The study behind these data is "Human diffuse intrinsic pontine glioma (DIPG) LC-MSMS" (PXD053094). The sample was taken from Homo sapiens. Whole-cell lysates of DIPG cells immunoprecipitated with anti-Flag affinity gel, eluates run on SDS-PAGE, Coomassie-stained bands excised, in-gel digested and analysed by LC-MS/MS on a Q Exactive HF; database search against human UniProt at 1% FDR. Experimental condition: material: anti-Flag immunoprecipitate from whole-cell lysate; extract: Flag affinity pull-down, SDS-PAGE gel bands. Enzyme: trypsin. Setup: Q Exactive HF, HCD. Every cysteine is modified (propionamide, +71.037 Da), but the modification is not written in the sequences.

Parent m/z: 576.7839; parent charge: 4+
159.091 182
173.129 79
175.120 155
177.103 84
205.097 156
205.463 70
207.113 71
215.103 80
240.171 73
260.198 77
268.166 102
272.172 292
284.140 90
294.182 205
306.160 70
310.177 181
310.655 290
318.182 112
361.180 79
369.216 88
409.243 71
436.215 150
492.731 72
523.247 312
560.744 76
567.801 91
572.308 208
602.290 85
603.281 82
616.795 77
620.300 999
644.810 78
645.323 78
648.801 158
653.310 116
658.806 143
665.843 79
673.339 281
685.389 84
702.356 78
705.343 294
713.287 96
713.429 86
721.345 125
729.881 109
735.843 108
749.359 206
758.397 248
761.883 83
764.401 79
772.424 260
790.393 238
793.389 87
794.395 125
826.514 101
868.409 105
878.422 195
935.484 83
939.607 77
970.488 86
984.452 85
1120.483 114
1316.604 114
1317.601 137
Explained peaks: {"y1+ +R": 175.12, "y4+ +SSS": 436.22, "y5+ +S": 523.25, "y6+ +P": 620.30, "y6++": 310.66, "y7+ +T": 721.35, "y7++": 361.18, "b8+": 1120.48, "b8++": 560.74, "b10+ +PV": 1316.60, "b10++": 658.81, "b12++ +PG": 735.84, "y6-H2O+": 602.29, "y10-H2O+": 970.49, "a2+": 306.16, "internal-PGI": 268.17, "internal-PVP": 294.18, "internal-PGIT": 369.22, "imm W": 159.09, "b10+ isotope": 1317.60}
Top candidate: WFKDHYQDPVPGITPSSSSR
Conf.: very likely
Calculated mass: 2303.0971 Da
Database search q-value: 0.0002
Species: Homo sapiens
Observed mass: 2303.106 Da
Residues the ladder does not order: W1-D8, P9-V10, P11-G12